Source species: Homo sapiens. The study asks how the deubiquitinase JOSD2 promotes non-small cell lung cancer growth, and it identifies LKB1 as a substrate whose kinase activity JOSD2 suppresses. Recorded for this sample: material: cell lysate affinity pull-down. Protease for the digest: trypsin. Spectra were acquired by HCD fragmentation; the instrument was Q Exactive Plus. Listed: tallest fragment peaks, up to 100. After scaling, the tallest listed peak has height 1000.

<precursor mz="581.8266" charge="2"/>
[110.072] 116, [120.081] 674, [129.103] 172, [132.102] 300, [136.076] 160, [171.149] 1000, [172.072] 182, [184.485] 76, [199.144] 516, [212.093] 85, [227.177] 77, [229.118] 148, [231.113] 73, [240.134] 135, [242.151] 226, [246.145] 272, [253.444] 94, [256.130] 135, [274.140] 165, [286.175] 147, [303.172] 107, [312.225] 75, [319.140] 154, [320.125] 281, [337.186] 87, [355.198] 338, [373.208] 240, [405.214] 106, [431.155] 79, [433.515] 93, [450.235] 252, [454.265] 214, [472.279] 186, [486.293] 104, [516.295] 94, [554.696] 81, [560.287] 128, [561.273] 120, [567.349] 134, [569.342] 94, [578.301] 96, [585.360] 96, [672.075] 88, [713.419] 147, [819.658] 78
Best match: VVSSVLQFGNI, probability 99%
Modified residues: none | Molecular formula: C53H87N13O16 | Theoretical neutral mass: 1161.6394 Da | Mass error: -0.6 ppm | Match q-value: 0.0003 | Source protein: Myosin-10 (MYH10, P35580) | Organism: Homo sapiens | Specificity: one end was not made by the enzyme
Labelled peaks: {"y1": 132.10, "y2": 246.15, "y4": 450.24, "b2": 199.14, "b3": 286.18, "b4": 373.21, "b5": 472.28, "b6": 585.36, "b7": 713.42, "y2-NH3": 229.12, "b4-H2O": 355.20, "b5-H2O": 454.27, "b6-H2O": 567.35, "a2": 171.15, "internal GN": 172.07, "internal LQ": 242.15, "internal VSS-H2O": 256.13, "internal VSS": 274.14, "internal FGN": 319.14, "immonium F": 120.08}